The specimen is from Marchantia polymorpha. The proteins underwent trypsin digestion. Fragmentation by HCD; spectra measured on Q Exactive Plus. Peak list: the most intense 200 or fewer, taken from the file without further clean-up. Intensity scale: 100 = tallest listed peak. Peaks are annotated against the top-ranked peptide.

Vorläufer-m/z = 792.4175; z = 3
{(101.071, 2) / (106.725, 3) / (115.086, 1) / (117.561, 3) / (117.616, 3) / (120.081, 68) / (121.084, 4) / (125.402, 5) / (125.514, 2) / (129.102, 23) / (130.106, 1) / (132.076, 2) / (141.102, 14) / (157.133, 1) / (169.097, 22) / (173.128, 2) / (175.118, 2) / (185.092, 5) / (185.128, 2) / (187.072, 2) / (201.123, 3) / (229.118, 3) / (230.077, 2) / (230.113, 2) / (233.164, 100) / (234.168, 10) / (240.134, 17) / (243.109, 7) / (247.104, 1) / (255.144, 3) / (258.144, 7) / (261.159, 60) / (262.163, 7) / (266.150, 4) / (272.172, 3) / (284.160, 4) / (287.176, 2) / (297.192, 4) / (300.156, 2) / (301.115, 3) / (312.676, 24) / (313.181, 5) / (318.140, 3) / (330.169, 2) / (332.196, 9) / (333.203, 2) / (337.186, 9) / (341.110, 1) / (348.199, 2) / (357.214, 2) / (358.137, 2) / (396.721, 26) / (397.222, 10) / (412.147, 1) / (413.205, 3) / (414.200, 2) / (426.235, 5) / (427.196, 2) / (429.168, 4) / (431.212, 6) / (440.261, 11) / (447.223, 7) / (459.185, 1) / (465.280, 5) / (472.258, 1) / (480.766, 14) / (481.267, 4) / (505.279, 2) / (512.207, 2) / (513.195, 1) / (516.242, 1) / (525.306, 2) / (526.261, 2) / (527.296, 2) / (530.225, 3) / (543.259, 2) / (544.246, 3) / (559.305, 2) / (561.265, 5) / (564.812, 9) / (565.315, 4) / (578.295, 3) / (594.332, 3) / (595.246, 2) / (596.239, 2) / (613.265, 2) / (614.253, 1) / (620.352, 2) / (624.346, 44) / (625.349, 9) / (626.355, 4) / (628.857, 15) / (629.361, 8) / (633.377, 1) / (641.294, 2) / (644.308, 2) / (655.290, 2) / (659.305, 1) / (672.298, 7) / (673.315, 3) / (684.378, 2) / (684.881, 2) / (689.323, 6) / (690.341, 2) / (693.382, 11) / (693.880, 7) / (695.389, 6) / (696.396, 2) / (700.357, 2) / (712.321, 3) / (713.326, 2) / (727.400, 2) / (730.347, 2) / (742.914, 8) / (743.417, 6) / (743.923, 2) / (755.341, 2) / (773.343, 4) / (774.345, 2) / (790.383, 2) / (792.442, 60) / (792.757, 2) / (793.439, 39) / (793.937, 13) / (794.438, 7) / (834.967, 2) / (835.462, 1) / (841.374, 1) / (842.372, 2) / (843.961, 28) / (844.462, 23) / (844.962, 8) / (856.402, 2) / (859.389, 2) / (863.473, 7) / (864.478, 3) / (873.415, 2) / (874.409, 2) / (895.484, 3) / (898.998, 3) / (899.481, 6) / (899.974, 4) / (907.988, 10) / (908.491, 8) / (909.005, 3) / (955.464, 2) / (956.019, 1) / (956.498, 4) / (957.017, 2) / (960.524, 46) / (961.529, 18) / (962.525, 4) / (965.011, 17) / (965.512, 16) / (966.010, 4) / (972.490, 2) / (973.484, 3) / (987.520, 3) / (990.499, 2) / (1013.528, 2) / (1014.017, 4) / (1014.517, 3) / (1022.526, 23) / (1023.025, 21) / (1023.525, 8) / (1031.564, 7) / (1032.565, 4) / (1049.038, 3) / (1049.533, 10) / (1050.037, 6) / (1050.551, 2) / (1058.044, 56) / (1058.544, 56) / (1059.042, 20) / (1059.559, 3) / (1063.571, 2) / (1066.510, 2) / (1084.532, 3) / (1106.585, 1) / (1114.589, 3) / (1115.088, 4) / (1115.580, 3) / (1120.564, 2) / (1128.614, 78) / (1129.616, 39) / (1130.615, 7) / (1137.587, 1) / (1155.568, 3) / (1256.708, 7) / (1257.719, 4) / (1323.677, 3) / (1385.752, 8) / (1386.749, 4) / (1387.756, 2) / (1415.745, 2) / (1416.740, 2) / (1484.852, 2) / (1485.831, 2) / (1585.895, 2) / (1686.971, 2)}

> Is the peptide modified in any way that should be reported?
None.

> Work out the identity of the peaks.
| m/z | ion |
|---|---|
| 101.071 | imm(Q) |
| 120.081 | imm(F) |
| 121.084 | imm(F) 13C |
| 141.102 | int(PA-CO) |
| 157.133 | int(LA-CO) |
| 169.097 | int(PA) |
| 173.128 | int(TV-CO) |
| 175.118 | y1 |
| 185.092 | int(PS) |
| 185.128 | int(LA) |
| 187.072 | int(AD) |
| 201.123 | int(TV) |
| 229.118 | int(VE) |
| 230.077 | int(DN) |
| 230.113 | int(QT) |
| 233.164 | a2 |
| 234.168 | a2 13C |
| 240.134 | int(APA) |
| 243.109 | int(NQ) |
| 255.144 | y2-NH3 |
| 258.144 | int(EK) |
| 261.159 | b2 |
| 262.163 | b2 13C |
| 266.150 | int(PAP) |
| 272.172 | y2 |
| 297.192 | int(KPA) |
| 300.156 | int(LAD) |
| 301.115 | int(ADN) |
| 312.676 | y6(2+) |
| 313.181 | y6(2+) 13C |
| 332.196 | b3 |
| 333.203 | b3 13C |
| 337.186 | int(PAPA) |
| 348.199 | y7(2+) |
| 357.214 | int(VEK) |
| 358.137 | int(DNQ) |
| 396.721 | y8(2+) |
| 397.222 | y8(2+) 13C |
| 414.200 | int(LADN) |
| 426.235 | int(EKPA) |
| 431.212 | int(TTVE) |
| 440.261 | y4 |
| 447.223 | b4 |
| 459.185 | int(DNQT) |
| 472.258 | y10-NH3(2+) |
| 480.766 | y10(2+) |
| 481.267 | y10(2+) 13C |
| 505.279 | int(PAPAPA) |
| 527.296 | y5 |
| 543.259 | b5-H2O |
| 561.265 | b5 |
| 564.812 | y12(2+) |
| 565.315 | y12(2+) 13C |
| 624.346 | y6 |
| 625.349 | y6 13C |
| 626.355 | y6 13C2 |
| 628.857 | y13(2+) |
| 629.361 | y13(2+) 13C |
| 672.298 | b6-NH3 |
| 684.378 | y14-H2O(2+) |
| 684.881 | y14-H2O(2+) 13C |
| 689.323 | b6 |
| 693.382 | y14(2+) |
| 693.880 | y14(2+) 13C |
| 695.389 | y7 |
| 696.396 | y7 13C |
| 742.914 | y15(2+) |
| 743.417 | y15(2+) 13C |
| 743.923 | y15(2+) 13C2 |
| 773.343 | b7-NH3 |
| 774.345 | b7-NH3 13C |
| 843.961 | y17(2+) |
| 844.462 | y17(2+) 13C |
| 844.962 | y17(2+) 13C2 |
| 863.473 | y9 |
| 864.478 | y9 13C |
| 873.415 | b8-H2O |
| 899.481 | y18-NH3(2+) |
| 907.988 | y18(2+) |
| 908.491 | y18(2+) 13C |
| 956.498 | y19-NH3(2+) |
| 960.524 | y10 |
| 961.529 | y10 13C |
| 962.525 | y10 13C2 |
| 965.011 | y19(2+) |
| 965.512 | y19(2+) 13C |
| 966.010 | y19(2+) 13C2 |
| 1013.528 | y20-H2O(2+) |
| 1014.017 | y20-NH3(2+) |
| 1014.517 | y20-NH3(2+) 13C |
| 1022.526 | y20(2+) |
| 1023.025 | y20(2+) 13C |
| 1023.525 | y20(2+) 13C2 |
| 1031.564 | y11 |
| 1032.565 | y11 13C |
| 1049.038 | y21-H2O(2+) |
| 1049.533 | y21-NH3(2+) |
| 1050.037 | y21-NH3(2+) 13C |
| 1058.044 | y21(2+) |
| 1058.544 | y21(2+) 13C |
| 1059.042 | y21(2+) 13C2 |
| 1114.589 | y22(2+) |
| 1115.088 | y22(2+) 13C |
| 1115.580 | y22(2+) 13C2 |
| 1128.614 | y12 |
| 1129.616 | y12 13C |
| 1130.615 | y12 13C2 |
| 1256.708 | y13 |
| 1257.719 | y13 13C |
| 1385.752 | y14 |
| 1386.749 | y14 13C |
| 1387.756 | y14 13C2 |

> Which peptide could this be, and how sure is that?
FLADNQTTVEKPAPAPAPSPAPR - 0.99

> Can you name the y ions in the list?
y1, y2, y4, y5, y6, y7, y8, y9, y10, y11, y12, y13, y14, y15, y17, y18, y19, y20, y21 and y22.

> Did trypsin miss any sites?
No site was missed.